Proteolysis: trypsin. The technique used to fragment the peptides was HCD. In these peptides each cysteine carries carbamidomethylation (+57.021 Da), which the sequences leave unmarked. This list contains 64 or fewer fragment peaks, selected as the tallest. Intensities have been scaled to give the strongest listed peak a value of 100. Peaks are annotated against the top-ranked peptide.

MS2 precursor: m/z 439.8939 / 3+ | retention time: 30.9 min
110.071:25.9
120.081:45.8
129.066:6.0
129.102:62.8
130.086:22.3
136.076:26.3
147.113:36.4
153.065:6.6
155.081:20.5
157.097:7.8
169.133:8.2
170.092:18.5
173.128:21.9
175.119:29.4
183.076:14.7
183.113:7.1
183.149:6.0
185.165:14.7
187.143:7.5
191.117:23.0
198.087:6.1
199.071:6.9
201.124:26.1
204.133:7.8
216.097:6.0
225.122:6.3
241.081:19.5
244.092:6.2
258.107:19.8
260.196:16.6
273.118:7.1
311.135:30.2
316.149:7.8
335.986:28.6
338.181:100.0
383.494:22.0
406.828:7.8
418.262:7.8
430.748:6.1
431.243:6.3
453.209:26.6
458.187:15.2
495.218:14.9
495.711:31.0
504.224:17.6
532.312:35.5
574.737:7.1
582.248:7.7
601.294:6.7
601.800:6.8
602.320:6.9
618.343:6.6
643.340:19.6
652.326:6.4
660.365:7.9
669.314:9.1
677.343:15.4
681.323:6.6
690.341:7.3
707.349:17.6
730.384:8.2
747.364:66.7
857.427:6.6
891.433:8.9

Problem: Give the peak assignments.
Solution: 147.113 y1 +K | 260.196 y2 +I | 418.262 y4 +SA | 532.312 y5 +N | 660.365 y6 +Q | 430.748 y8(2+) +LS | 458.187 b4 | 129.102 y1-H2O | 130.086 y1-NH3 | 201.124 y4-NH3(2+) | 643.340 y6-NH3 | 730.384 y7-NH3 | 183.076 b2-H2O | 311.135 b3-H2O | 273.118 int. NSA

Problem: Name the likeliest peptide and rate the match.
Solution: EAQELSQNSAIK
Reliability: 99%

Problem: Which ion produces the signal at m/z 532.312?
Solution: m/z 532.312 corresponds to y5, i.e. the last 5 residues (NSAIK), charge 1+.

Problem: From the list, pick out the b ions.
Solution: b4.

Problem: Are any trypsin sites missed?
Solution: None were missed.

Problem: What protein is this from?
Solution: Nucleolar RNA helicase 2 (DDX21, Q9NR30), residues 450 to 461.